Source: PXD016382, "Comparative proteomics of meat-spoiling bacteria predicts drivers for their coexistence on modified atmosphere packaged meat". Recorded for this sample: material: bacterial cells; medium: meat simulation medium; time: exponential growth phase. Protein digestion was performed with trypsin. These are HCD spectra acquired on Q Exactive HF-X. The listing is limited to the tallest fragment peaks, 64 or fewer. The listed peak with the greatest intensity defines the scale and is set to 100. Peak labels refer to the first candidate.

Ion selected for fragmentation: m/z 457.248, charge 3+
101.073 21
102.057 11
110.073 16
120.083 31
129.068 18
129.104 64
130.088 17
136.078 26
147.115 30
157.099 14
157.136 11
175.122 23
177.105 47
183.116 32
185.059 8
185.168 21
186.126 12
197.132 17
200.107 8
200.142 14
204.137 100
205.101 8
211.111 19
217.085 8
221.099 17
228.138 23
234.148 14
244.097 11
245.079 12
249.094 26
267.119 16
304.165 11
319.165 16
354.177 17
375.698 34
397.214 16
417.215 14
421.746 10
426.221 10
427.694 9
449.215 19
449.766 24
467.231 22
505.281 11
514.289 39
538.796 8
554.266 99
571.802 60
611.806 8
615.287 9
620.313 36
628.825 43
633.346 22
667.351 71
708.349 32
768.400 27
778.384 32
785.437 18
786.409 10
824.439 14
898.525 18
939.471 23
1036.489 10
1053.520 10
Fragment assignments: 204.14 = y2, 129.10 = y1-H2O, 571.80 = y10(2+), 628.83 = y11(2+), 514.29 = y9(2+), 620.31 = y11-NH3(2+), 147.12 = y1, 449.77 = y8(2+), 228.14 = b2, 211.11 = b2-NH3, 785.44 = y7, 898.53 = y8, 130.09 = y1-NH3, 319.17 = y3, 200.14 = a2, 186.13 = y2-H2O, 505.28 = y9-H2O(2+), 102.06 = immonium E
ID: LNN(+0.98)ELNRPVDGK
Conf.: near certain, 99%
Other candidates: none
Formula: C57H96N18O21 | Backbone bonds with an ion: 8 of 11 | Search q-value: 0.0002 | Residues the ladder does not order: N6-V9